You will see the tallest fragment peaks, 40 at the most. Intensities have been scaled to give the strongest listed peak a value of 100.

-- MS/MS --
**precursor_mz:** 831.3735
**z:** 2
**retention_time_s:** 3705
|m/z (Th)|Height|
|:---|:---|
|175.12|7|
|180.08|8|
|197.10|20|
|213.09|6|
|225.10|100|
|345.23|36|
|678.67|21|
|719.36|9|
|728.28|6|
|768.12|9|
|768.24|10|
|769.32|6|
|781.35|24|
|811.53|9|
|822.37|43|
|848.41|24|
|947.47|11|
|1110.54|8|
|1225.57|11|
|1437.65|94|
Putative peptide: HSPDDYVEATSDGIR
Confidence in the match: 0.99
Runners-up: -
Monoisotopic mass: 1660.7329 Da | Share of listed intensity explained: 80% | Bond coverage: 8 of 14 | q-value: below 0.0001 | Protein: Guanine deaminase (CHLRE_03g145267v5, A0A2K3DVB1) | Organism: Chlamydomonas reinhardtii | Neutral mass: 1660.732 Da
Matched peaks: 175.12 = y1; 197.10 = a2; 213.09 = int(PD); 225.10 = b2; 345.23 = y3; 719.36 = y7; 822.37 = precursor-H2O^2; 848.41 = y8; 947.47 = y9; 1110.54 = y10; 1225.57 = y11; 1437.65 = y13

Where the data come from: Sample source (organism): Chlamydomonas reinhardtii. Recorded for this sample: material: soluble secretome of mating gametes; extract: SDS-PAGE gel slice, tryptic digest. Peptides were produced with trypsin as the protease. The mass spectrometer used for acquisition was Orbitrap Fusion.